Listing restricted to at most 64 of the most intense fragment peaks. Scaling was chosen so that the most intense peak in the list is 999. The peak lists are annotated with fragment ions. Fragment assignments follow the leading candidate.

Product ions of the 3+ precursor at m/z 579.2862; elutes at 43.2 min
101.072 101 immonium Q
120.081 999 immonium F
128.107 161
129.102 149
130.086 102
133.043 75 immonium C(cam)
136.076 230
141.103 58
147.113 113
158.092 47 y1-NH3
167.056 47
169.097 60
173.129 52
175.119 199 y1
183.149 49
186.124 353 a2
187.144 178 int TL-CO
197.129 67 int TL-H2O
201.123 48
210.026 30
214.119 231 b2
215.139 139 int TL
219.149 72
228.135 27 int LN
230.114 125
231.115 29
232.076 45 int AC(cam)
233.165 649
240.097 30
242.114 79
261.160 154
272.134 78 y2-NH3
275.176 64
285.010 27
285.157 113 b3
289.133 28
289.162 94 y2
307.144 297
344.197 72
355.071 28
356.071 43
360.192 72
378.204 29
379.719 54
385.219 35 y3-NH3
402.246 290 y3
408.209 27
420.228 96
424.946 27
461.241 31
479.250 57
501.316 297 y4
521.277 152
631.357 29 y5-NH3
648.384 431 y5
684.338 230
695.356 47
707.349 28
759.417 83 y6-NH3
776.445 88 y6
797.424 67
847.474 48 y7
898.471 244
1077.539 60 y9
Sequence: NVAC(cam)TLDDAQFVLNR - 0.99
Elemental formula: C73H118N22O25S
Theoretical neutral mass: 1734.8359 Da
Taxon: Homo sapiens
Precursor neutral mass: 1734.837 Da
Order not shown by the fragments: N1-V2, C4-L6
Probably mixed in: FITLYTLC(cam)K, charge 2, m/z 579.82; its peaks: y1 147.113, b2 261.160, y2 307.144, y3 420.228, y4 521.277, y5 684.338, y6 797.424, y7 898.471

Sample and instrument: In terms of species, the sample is from Homo sapiens. Recorded for this sample: material: ejaculated spermatozoa. Protease for the digest: trypsin. Fragment ions were generated by HCD.